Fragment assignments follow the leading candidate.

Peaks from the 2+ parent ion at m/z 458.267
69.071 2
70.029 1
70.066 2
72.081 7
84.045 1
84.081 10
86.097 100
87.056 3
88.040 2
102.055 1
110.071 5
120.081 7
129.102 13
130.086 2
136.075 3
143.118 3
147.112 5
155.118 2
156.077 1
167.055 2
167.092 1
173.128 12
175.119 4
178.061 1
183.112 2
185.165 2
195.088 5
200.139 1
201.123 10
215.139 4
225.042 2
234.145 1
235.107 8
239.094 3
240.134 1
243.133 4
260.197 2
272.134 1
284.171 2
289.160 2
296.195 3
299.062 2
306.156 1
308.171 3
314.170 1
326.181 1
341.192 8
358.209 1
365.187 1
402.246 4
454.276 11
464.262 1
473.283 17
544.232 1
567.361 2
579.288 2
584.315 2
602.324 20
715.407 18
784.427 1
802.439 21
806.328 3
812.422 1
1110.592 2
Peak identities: 84.05 imm. E-H2O; 86.10 imm. L/I; 87.06 imm. N; 102.06 imm. E; 173.13 a2+; 175.12 y1+; 183.11 b2-H2O+; 201.12 b2+; 215.14 internal LE-CO; 243.13 internal LE; 272.13 y2-NH3+; 289.16 y2+; 296.20 b3-H2O+; 314.17 internal LEA; 358.21 y6++; 402.25 y3+; 473.28 y4+; 584.32 y5-H2O+; 602.32 y5+; 715.41 y6+; 784.43 y7-H2O+; 802.44 y7+
Top candidate: LSLEAINR (confidence 0.99)
Elemental formula: C39H70N12O13
Theoretical neutral mass: 914.5185 Da
Backbone bonds with an ion: 7 of 7
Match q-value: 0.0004

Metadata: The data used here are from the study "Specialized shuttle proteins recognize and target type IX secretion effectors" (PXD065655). Sample organism: Flavobacterium johnsoniae. The sample: strain: CJ1827 (streptomycin-resistant derivative of ATCC 17061); material: cell lysate; medium: Casitone Yeast Extract (CYE); extract: anti-GFP co-immunoprecipitation after DSSO cross-linking. Digestion was done with trypsin. The spectra were recorded on Q Exactive Plus. These are deconvoluted peaks, so an ion of higher charge, the precursor included, can appear at its 1+ m/z.